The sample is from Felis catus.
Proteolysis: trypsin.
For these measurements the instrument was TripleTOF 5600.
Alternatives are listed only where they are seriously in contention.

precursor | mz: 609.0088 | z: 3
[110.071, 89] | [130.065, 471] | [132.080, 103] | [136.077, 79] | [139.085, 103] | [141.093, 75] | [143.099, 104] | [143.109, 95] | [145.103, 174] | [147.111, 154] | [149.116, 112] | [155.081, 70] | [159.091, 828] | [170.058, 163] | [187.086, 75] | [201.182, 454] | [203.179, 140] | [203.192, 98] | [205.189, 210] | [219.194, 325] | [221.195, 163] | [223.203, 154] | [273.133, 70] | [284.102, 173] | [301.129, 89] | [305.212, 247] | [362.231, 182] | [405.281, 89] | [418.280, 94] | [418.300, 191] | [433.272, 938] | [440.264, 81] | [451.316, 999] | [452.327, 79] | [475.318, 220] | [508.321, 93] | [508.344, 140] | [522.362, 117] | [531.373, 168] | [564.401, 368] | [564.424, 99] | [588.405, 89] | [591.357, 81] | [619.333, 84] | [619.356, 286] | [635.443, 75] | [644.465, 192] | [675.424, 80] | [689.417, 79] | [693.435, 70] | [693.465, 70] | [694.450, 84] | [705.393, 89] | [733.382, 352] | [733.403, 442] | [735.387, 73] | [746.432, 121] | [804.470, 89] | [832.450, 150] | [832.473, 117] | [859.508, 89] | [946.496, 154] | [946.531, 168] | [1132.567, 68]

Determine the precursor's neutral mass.
1824.005 Da, from (m/z − 1.00728) × 3.

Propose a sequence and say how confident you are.
(itraq8)-QWNVNWEIK(itraq8)
Est. probability: 99%
Other contenders: none in contention

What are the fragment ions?
159.091: imm(W) | 305.212: whole tag | 405.281: a1 | 433.272: b1 | 440.264: y4++ | 451.316: y1 | 564.401: y2 | 591.357: a2 | 619.356: b2 | 675.424: y3-H2O | 693.435: y3 | 705.393: a3 | 733.403: b3 | 804.470: a4 | 832.473: b4 | 946.496: b5 | 1132.567: b6

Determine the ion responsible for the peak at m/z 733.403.
The signal at m/z 733.403 is annotated b3: the first 3 residues (QWN), charge 1+.